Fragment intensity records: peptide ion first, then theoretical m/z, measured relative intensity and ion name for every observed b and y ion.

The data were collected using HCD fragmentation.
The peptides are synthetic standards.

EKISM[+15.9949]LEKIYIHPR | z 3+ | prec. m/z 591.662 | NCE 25
[
175.119   18 (y1)
272.172   27 (y2)
343.193   9 (y5(2+))
371.229   18 (b3)
399.735   9 (y6(2+))
409.231   27 (y3)
463.782   9 (y7(2+))
522.315   36 (y4)
544.805   18 (b9(2+))
584.846   9 (y9(2+))
685.378   64 (y5)
701.879   64 (y11(2+))
758.421   100 (y12(2+))
798.462   18 (y6)
]

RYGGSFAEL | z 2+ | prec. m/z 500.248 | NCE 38
[
132.102   68 (y1)
261.145   2 (y2)
320.172   2 (b2)
377.193   2 (b3)
434.215   5 (b4)
521.247   55 (b5)
623.304   18 (y6)
668.315   100 (b6)
739.352   62 (b7)
868.395   41 (b8)
]

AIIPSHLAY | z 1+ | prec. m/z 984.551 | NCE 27
[
185.128   5 (b2)
298.213   4 (b3)
395.265   2 (b4)
503.261   16 (y4)
590.293   3 (y5)
619.356   32 (b6)
687.346   100 (y6)
732.440   50 (b7)
800.430   15 (y7)
803.477   34 (b8)
]

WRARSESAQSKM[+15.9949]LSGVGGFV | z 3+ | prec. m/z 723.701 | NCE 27
[
118.086   15 (y1)
265.155   62 (y2)
379.198   8 (y4)
472.738   15 (b8(2+))
535.287   8 (y6)
536.768   23 (b9(2+))
580.284   15 (b10(2+))
622.320   15 (y7)
644.331   15 (b11(2+))
717.849   31 (b12(2+))
774.391   31 (b13(2+))
817.907   23 (b14(2+))
846.418   23 (b15(2+))
882.439   23 (y9)
895.952   69 (b16(2+))
924.463   23 (b17(2+))
944.470   8 (b8)
952.973   100 (b18(2+))
1026.508   54 (b19(2+))
]

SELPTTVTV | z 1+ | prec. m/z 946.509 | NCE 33
[
217.082   100 (b2)
219.134   51 (y2)
318.202   4 (y3)
330.166   64 (b3)
419.250   7 (y4)
427.219   15 (b4)
520.298   2 (y5)
528.266   8 (b5)
617.350   87 (y6)
629.314   17 (b6)
728.383   14 (b7)
730.435   9 (y7)
829.430   3 (b8)
]

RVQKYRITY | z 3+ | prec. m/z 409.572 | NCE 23
[
182.081   68 (y1)
192.621   3 (b3(2+))
256.177   24 (b2)
256.669   3 (b4(2+))
283.129   18 (y2)
338.200   10 (b5(2+))
358.192   10 (y5(2+))
384.235   41 (b3)
416.251   33 (b6(2+))
422.240   10 (y6(2+))
472.793   27 (b7(2+))
512.330   27 (b4)
523.317   100 (b8(2+))
535.803   3 (y8(2+))
552.314   29 (y4)
715.377   75 (y5)
843.472   11 (y6)
971.531   2 (y7)
]

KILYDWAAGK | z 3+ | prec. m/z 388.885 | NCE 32
[
147.113   53 (y1)
173.608   5 (y4(2+))
204.134   98 (y2)
242.186   14 (b2)
266.648   2 (y5(2+))
275.171   100 (y3)
346.208   86 (y4)
355.270   23 (b3)
518.334   9 (b4)
532.288   14 (y5)
633.361   20 (b5)
647.315   5 (y6)
819.440   3 (b6)
]

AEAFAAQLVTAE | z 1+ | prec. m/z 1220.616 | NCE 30
[
201.087   23 (b2)
272.124   63 (b3)
320.145   8 (y3)
419.193   39 (b4)
490.230   69 (b5)
561.267   66 (b6)
660.356   8 (y6)
689.325   72 (b7)
802.409   100 (b8)
901.478   20 (b9)
]